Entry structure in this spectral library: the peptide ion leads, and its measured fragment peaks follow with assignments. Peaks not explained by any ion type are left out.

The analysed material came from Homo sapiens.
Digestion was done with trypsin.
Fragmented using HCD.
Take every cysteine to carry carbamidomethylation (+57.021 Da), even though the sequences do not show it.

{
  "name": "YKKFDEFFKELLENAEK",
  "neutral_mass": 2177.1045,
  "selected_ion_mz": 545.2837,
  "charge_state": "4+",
  "mz": [186.0881, 243.1339, 244.0929, 258.1435, 276.1536, 292.1668, 297.1195, 315.1313, 341.6836, 347.1951, 392.1458, 405.2140, 461.2350, 479.7378, 567.3286, 572.2688, 590.2784, 610.8319, 611.3229, 617.3253, 672.8333, 673.3396, 681.8445, 684.3681, 703.3609, 738.3811, 786.4251, 794.9271, 811.3956, 816.4509, 859.4548, 879.9204, 907.4637, 945.4951, 958.4685, 1105.5387],
  "intensity": [9, 10, 7, 36, 15, 21, 7, 9, 9, 29, 8, 9, 61, 9, 9, 40, 100, 7, 8, 10, 8, 10, 29, 8, 66, 37, 8, 21, 9, 27, 11, 7, 8, 34, 9, 24],
  "annotation": ["internal NA", "internal EL", "internal EN", "y2-H2O", "y2", "b2", "internal ENA-H2O", "internal ENA", "b5++", "y3", "internal FDE", "internal FKE", "y4", "b7++", "b4", "y5-H2O", "y5", "y10++", "b14+++", "b9++", "b10-H2O++", "b10-NH3++", "b10++", "y11++", "y6", "b11++", "b12-NH3++", "b12++", "b6", "y7", "b13++", "y14++", "b14-H2O++", "y8", "b7", "b8"]
}
Confidence: very strong, 99%